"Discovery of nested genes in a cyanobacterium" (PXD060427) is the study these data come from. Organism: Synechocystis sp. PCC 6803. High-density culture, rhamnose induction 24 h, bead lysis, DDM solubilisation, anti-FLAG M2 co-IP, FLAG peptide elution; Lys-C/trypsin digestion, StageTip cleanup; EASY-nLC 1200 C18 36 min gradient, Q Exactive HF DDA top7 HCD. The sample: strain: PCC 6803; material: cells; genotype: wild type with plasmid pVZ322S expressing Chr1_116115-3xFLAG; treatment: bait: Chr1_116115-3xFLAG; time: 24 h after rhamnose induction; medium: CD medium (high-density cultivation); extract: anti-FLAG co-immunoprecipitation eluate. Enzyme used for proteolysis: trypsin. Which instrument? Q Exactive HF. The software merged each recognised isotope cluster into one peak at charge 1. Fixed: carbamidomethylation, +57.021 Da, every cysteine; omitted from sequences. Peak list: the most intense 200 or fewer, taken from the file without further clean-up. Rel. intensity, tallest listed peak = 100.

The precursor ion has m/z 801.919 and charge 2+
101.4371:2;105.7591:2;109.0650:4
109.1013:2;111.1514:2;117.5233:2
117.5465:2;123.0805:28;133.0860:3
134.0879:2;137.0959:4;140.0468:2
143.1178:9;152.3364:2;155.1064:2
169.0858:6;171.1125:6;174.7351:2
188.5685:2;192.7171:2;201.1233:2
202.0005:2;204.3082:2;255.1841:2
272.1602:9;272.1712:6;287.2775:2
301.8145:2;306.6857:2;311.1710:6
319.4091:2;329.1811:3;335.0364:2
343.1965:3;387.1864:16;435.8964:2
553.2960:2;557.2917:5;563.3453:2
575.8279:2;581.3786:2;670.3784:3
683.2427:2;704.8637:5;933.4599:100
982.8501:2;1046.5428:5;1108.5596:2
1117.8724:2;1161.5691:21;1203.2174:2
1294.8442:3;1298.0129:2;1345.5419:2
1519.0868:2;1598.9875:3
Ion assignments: 272.1712: y2 +PR, 933.4599: y7, 1046.5428: y8 +I, 1161.5691: y9 +D, 171.1125: b2 +AV, 272.1602: b3 +T, 329.1811: b4 +G, 557.2917: b6 +LD, 670.3784: b7 +I, 311.1710: b4-H2O, 143.1178: a2, 201.1233: VT internal, 387.1864: TGLD internal
Potential peptides:
1. AVTGLDIPYQLCPR 99%
Modifications: only the fixed ones
Elemental formula: C71H115N19O21S
Backbone bonds with an ion: 7 of 13
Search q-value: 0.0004
From protein: UDP-glucose 4-epimerase (galE, P73887)
Protein positions: 273-286
Precursor neutral mass: 1601.823 Da
Order taken from the database: A1-V2, P8-C12, P13-R14